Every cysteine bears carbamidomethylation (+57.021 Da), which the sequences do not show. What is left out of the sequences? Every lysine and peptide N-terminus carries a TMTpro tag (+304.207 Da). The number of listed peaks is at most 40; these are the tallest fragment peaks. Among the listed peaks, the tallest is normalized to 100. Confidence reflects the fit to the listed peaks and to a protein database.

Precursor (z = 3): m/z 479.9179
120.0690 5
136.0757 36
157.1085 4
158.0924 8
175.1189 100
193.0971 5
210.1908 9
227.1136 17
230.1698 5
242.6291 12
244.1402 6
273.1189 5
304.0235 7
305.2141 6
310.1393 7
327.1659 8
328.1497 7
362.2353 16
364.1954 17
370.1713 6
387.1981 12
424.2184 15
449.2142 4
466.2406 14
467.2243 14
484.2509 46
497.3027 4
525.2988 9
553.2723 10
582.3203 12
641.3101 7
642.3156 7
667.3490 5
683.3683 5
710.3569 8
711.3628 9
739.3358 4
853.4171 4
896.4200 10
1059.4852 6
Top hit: GYGESRPPDR (99%)
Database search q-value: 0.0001; Protein: Biphenyl hydrolase like (Bphl, F7FBS0); Residues: 98-107; Species: Rattus norvegicus; Residues whose order the peaks leave open: S5-R6, P8-D9
What each peak is: y1+ = 175.1189; y3+ = 387.1981; y4+ = 484.2509; y4++ = 242.6291; y6++ = 364.1954; b1+ = 362.2353; b2+ = 525.2988; b3+ = 582.3203; b4+ = 711.3628; y1-H2O+ = 157.1085; y1-NH3+ = 158.0924; y2-NH3+ = 273.1189; y3-NH3+ = 370.1713; y4-H2O+ = 466.2406; y4-NH3+ = 467.2243; y6-NH3+ = 710.3569; y8-NH3+ = 896.4200; y9-NH3+ = 1059.4852; a2+ = 497.3027; a4+ = 683.3683; int(SR) = 244.1402; int(PPD) = 310.1393; immonium Y = 136.0757; intact tag = 305.2141

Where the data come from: The sample was sourced from Rattus norvegicus. Digestion enzyme: trypsin. MS instrument: Q Exactive HF | fragmentation: HCD.